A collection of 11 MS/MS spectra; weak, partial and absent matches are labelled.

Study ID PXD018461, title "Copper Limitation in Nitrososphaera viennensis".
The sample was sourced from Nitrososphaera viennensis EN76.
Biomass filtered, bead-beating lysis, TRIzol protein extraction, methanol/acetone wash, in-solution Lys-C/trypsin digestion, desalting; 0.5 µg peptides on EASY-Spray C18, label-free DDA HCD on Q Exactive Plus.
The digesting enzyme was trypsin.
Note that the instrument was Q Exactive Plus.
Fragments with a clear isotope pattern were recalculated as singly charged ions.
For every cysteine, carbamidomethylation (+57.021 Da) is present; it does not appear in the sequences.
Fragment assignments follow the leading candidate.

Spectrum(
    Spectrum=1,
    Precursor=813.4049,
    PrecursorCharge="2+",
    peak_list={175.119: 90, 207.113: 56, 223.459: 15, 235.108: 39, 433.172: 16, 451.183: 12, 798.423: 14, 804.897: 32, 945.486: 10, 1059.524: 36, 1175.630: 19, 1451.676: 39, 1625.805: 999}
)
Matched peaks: 175.119: y1 | 1175.630: y10 | 235.108: b2 | 451.183: b4 | 798.423: y7-NH3 | 945.486: y8-NH3 | 1059.524: y9-NH3 | 433.172: b4-H2O | 207.113: a2 | 804.897: p-NH3^2 | 1625.805: p
Top candidate: SFSEVNFANGRLER
ID confidence: weak, 60%
Measured neutral mass: 1624.795 Da

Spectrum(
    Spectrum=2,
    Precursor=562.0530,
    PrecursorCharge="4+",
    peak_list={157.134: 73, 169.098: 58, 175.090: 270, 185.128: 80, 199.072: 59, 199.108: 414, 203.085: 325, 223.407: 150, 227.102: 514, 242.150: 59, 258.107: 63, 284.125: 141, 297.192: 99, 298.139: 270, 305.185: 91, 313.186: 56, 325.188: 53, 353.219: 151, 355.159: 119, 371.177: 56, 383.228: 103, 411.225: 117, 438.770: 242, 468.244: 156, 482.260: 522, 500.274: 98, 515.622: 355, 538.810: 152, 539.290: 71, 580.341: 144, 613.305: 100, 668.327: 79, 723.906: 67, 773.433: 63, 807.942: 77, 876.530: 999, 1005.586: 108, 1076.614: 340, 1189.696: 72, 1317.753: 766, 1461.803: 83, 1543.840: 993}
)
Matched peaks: 305.185: y3 | 580.341: y5 | 876.530: y8 | 438.770: y8^2 | 1005.586: y9 | 1076.614: y10 | 538.810: y10^2 | 1189.696: y11 | 1317.753: y13 | 723.906: y14^2 | 1543.840: y15 | 807.942: y16^2 | 500.274: b5 | 199.072: b2-H2O | 298.139: b3-H2O | 411.225: b4-H2O | 482.260: b5-H2O | 613.305: b6-H2O | 157.134: IA-CO internal | 169.098: AP internal | 175.090: AM-CO internal | 185.128: IA internal | 199.108: PE-CO internal | 203.085: AM internal | 227.102: PE internal | 242.150: GAL internal | 258.107: EGA internal | 284.125: PEG internal | 297.192: PAK internal | 313.186: GALA internal | 371.177: AMAP internal | 468.244: PEGAL internal
Top candidate: ESVIAMAPEGALAEPAKFKGTK
ID confidence: very strong, 99%
Modified residues: none
Protein match: Glucose/ribitol dehydrogenase family protein (sdr-1, A0A060HH82)
Protein positions: 480-501
Protein's organism: Nitrososphaera viennensis
Measured neutral mass: 2244.183 Da
Order taken from the database: E1-A5, G10-A11, P15-K17, F18-K19, G20-K22

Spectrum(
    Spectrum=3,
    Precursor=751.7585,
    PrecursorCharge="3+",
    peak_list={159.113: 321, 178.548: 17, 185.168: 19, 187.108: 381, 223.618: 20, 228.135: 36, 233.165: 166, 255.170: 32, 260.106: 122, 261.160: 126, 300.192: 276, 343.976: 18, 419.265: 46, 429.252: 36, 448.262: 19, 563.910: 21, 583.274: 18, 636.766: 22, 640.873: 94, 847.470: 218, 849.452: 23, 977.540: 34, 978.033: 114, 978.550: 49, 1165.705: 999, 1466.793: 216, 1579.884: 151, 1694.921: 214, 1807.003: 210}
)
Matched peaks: 1165.705: y10 | 640.873: y11^2 | 1466.793: y13 | 1579.884: y14 | 847.470: y15^2 | 1807.003: y16 | 977.540: y17^2 | 187.108: b2 | 300.192: b3 | 429.252: b4-H2O | 159.113: a2 | 228.135: LN internal | 233.165: LF-CO internal | 261.160: LF internal
Top candidate: SVLFLNLADDPAIERIITPR
ID confidence: strong, 90%
Modified residues: none
Protein match: A-type ATP synthase subunit B (atpB, A0A060HSU8)
Protein positions: 212-231
Protein's organism: Nitrososphaera viennensis
Measured neutral mass: 2252.254 Da
Order taken from the database: S1-V2, A8-D9, P11-R20

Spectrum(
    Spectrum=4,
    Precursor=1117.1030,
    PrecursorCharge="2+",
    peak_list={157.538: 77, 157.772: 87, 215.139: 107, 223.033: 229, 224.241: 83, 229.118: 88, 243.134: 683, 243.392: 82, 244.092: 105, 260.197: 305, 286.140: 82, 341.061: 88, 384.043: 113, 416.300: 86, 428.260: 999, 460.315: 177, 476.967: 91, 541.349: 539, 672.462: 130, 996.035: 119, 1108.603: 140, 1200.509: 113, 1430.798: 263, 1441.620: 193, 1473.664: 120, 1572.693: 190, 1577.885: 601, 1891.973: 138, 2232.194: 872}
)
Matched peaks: 260.197: y2 | 460.315: y4 | 672.462: y6 | 1430.798: y13 | 1577.885: y14 | 1891.973: y17 | 996.035: y18^2 | 243.134: b2 | 215.139: a2 | 1108.603: p-NH3^2
Top candidate: ELVENAFDEDATKVLVTVLK
ID confidence: strong, 90%
Modified residues: none
Protein match: Uncharacterized protein (NVIE_005330, A0A060HDC1)
Protein positions: 43-62
Protein's organism: Nitrososphaera viennensis
Measured neutral mass: 2232.191 Da
Order taken from the database: E1-L2, E4-A6, D8-V14, L15-V16, T17-V18, L19-K20

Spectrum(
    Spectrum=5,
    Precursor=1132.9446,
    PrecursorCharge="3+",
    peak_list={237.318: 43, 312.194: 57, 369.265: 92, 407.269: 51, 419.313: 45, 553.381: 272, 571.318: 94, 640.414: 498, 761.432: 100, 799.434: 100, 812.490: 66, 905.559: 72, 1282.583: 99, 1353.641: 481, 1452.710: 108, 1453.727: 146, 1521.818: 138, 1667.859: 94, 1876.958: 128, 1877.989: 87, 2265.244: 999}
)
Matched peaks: 1282.583: y11 | 1353.641: y12 | 1452.710: y13 | 1876.958: y17 | 369.265: b3 | 553.381: b5 | 640.414: b6 | 905.559: b9 | 312.194: b6-NH3^2
Top candidate: RIVAISPPAKDGSIDPLTLVAADICGVDEIYK
ID confidence: strong, 90%
Modified residues: only the fixed ones
Protein match: Histidinol dehydrogenase (hisD, A0A060HU31)
Protein positions: 157-188
Protein's organism: Nitrososphaera viennensis
Measured neutral mass: 3395.812 Da
Order taken from the database: R1-V3, A4-I5, P7-A9, K10-D15, P16-L19, A22-K32

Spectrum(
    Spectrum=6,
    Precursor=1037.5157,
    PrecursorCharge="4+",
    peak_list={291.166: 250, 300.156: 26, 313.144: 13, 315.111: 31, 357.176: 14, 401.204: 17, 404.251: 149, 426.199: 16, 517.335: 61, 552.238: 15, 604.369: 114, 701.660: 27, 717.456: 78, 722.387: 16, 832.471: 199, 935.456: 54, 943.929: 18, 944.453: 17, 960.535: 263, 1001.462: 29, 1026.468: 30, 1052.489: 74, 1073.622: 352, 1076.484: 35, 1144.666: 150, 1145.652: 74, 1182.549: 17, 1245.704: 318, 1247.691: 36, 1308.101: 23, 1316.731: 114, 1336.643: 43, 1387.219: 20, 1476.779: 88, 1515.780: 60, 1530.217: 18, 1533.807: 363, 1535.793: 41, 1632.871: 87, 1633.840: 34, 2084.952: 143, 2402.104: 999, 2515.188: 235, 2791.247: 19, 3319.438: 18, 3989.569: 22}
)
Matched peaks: 291.166: y3 | 404.251: y4 | 517.335: y5 | 604.369: y6 | 717.456: y7 | 832.471: y8 | 960.535: y9 | 1073.622: y10 | 1144.666: y11 | 1245.704: y12 | 1316.731: y13 | 1476.779: y14 | 1533.807: y15 | 1632.871: y16 | 552.238: b5 | 1026.468: b9 | 426.199: b11^3 | 943.929: b17^2 | 1001.462: b18^2 | 701.660: b19^3 | 2402.104: b22 | 2515.188: b23 | 944.453: b26^3 | 1515.780: y15-H2O | 2084.952: b19-H2O | 300.156: LAD internal | 357.176: LQD internal | 401.204: DTLA internal
Top candidate: IHGEDFNNVHLHEASSVDTLADIVGCATALQDLSLLGSK
ID confidence: very strong, 99%
Modified residues: only the fixed ones
Protein match: Nickel pincer cofactor biosynthesis protein LarC (NVIE_013770, A0A060HR12)
Protein positions: 119-157
Protein's organism: Nitrososphaera viennensis
Measured neutral mass: 4146.034 Da
Order taken from the database: I1-D5, F6-V9, H10-L11, H12-V17, L20-D22, G37-K39

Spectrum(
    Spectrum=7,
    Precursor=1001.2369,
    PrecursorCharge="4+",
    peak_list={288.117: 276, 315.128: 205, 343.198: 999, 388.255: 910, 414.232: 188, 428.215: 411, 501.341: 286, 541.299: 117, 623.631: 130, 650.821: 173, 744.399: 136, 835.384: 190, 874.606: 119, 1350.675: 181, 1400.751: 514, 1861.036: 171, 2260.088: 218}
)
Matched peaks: 388.255: y3 | 501.341: y4 | 1400.751: y12 | 744.399: y13^2 | 343.198: b3 | 414.232: b4 | 315.128: AAGD internal
Top candidate: TQIAAGDILQFESGDHDKYFMFSPTGTWDEIIKLQ
ID confidence: weak, 60%
Measured neutral mass: 4000.918 Da

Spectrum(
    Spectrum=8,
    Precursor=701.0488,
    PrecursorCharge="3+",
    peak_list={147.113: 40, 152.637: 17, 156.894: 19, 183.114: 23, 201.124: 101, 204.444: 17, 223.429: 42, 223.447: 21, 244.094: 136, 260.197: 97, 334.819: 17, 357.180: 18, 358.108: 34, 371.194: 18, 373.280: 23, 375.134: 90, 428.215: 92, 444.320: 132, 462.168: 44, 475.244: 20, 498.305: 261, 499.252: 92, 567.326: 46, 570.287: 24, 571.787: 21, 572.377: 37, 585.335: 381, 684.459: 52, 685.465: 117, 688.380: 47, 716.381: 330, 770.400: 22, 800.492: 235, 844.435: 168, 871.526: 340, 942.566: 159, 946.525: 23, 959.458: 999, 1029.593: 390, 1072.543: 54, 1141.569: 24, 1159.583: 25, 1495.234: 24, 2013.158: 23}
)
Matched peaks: 147.113: y1 | 260.197: y2 | 373.280: y3 | 444.320: y4 | 572.377: y5 | 685.465: y6 | 800.492: y7 | 871.526: y8 | 942.566: y9 | 1029.593: y10 | 498.305: b4 | 585.335: b5 | 716.381: b6 | 844.435: b7 | 959.458: b8 | 1072.543: b9 | 1159.583: b10 | 567.326: b5-H2O | 1141.569: b10-H2O | 571.787: b10-NH3^2 | 688.380: a6 | 183.114: LS-H2O internal | 201.124: LS internal | 244.094: QD internal | 357.180: QDL internal | 371.194: AADI internal | 375.134: MQD internal | 428.215: ADIQ internal | 462.168: SMQD internal
Top candidate: RDLLSMQDLSAADIQAILK
ID confidence: very strong, 99%
Modified residues: none
Protein match: Ornithine carbamoyltransferase (argF, A0A060HP68)
Protein positions: 13-31
Protein's organism: Nitrososphaera viennensis
Measured neutral mass: 2100.125 Da
Order taken from the database: R1-L4

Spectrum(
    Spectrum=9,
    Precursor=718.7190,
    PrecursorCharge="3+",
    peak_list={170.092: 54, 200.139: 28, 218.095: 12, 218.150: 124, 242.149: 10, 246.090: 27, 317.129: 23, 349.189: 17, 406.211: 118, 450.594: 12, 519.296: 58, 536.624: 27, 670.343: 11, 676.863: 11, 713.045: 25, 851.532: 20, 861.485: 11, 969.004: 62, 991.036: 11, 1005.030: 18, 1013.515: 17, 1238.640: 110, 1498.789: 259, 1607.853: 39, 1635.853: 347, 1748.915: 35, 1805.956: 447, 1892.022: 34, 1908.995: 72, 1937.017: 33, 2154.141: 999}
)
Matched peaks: 218.150: y2 | 349.189: y3 | 406.211: y4 | 519.296: y5 | 246.090: b2 | 317.129: b3 | 1238.640: b11 | 1498.789: b13 | 1635.853: b14 | 1805.956: b16 | 1937.017: b17 | 969.004: b17^2 | 200.139: y2-H2O | 1013.515: y9-H2O | 1892.022: y17-NH3 | 218.095: a2 | 1607.853: a14 | 1908.995: a17 | 713.045: p-NH3^3 | 2154.141: p
Top candidate: NMALNRRPLGDIFHLGMAK
ID confidence: strong, 90%
Modified residues: none
Protein match: Uncharacterized protein (NVIE_013660, A0A060HJZ5)
Protein positions: 250-268
Protein's organism: Nitrososphaera viennensis
Measured neutral mass: 2153.135 Da
Order taken from the database: N1-M2, L4-D11, I12-F13, A18-K19

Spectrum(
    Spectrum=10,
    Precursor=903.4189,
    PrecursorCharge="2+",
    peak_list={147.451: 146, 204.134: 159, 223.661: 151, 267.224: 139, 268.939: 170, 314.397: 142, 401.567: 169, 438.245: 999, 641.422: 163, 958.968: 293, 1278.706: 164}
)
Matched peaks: 204.134: y2 | 438.245: y4
Top candidate: LANNCDM(+15.99)VFTSVPHGK
ID confidence: weak, 60%
Measured neutral mass: 1804.823 Da

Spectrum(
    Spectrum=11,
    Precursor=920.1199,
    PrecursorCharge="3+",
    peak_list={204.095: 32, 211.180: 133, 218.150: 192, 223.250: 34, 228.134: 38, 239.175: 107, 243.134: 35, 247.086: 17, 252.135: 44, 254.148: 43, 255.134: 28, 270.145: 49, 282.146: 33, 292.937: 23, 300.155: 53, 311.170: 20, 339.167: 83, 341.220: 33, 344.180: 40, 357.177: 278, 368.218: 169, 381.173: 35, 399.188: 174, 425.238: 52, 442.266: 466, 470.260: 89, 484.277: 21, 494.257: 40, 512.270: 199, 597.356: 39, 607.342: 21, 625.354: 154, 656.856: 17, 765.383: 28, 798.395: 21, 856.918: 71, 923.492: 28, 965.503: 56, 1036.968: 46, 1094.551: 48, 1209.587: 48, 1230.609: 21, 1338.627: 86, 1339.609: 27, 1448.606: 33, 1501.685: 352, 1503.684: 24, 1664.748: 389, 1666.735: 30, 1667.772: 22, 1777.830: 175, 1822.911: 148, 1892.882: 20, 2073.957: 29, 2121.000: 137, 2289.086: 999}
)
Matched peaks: 218.150: y2 | 765.383: y6 | 965.503: y8 | 1094.551: y9 | 1209.587: y10 | 1338.627: y11 | 1501.685: y12 | 1664.748: y13 | 1777.830: y14 | 2121.000: y17 | 2289.086: y19 | 300.155: b3 | 357.177: b4 | 470.260: b5 | 282.146: b3-H2O | 339.167: b4-H2O | 442.266: a5 | 243.134: LE internal | 252.135: PAT-H2O internal | 270.145: PAT internal | 344.180: TEL internal | 399.188: PATE internal | 512.270: PATEL internal | 625.354: PATELL internal
Top candidate: GLEGLPATELLYYEDESIREFDAK
ID confidence: very strong, 99%
Modified residues: none
Protein match: Alanine--tRNA ligase (alaS, A0A060HL87)
Protein positions: 490-513
Protein's organism: Nitrososphaera viennensis
Measured neutral mass: 2757.338 Da
Order taken from the database: G1-E3, P6-A7, T8-L10, S17-I18, R19-D22, A23-K24